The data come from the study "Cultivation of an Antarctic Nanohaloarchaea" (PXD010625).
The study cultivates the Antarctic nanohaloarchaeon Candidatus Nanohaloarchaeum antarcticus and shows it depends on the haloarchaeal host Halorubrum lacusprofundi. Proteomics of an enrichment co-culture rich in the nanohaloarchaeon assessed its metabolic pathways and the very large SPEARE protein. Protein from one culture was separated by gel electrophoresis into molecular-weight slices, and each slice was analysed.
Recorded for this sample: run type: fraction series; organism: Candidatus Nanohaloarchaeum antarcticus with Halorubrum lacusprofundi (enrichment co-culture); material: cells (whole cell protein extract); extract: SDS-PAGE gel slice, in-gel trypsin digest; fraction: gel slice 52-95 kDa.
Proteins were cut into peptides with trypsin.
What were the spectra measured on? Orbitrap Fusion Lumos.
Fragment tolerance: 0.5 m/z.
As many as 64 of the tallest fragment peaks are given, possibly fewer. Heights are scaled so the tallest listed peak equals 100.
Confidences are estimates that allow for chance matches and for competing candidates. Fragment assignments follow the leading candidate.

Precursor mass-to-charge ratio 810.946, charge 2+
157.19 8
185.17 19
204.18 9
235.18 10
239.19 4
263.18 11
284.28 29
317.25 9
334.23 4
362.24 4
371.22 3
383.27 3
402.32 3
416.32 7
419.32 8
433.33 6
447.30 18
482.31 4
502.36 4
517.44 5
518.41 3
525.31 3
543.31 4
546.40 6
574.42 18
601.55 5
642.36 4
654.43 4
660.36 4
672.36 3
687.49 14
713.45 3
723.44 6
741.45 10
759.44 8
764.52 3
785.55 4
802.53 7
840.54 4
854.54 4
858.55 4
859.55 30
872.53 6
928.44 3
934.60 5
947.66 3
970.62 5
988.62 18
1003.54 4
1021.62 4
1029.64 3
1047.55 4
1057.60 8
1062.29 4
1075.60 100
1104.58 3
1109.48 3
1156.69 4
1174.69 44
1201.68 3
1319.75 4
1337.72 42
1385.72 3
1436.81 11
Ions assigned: 1075.60: y11 | 1174.69: y12 | 1337.72: y13 | 859.55: y9 | 284.28: b3 | 185.17: b2 | 988.62: y10 | 447.30: b4 | 574.42: y6 | 687.49: y7 | 1436.81: y14 | 317.25: y3 | 204.18: y2 | 419.32: a4 | 157.19: a2 | 1057.60: y11-H2O | 416.32: y4 | 546.40: b5 | 517.44: y5 | 970.62: y10-H2O | 934.60: b9 | 1156.69: y12-H2O | 1047.55: b10 | 785.55: y8-NH3 | 1319.75: y13-H2O | 1104.58: b11 | 1029.64: b10-H2O
Leading candidate: AIVYVSEGDIGTVIGK
Confidence: 99%
Mods: none | Formula: C73H121N17O24 | Monoisotopic mass: 1619.8770 Da | Neutral mass: 1619.877 Da | Order not shown by the fragments: A1-I2, G8-D9, G15-K16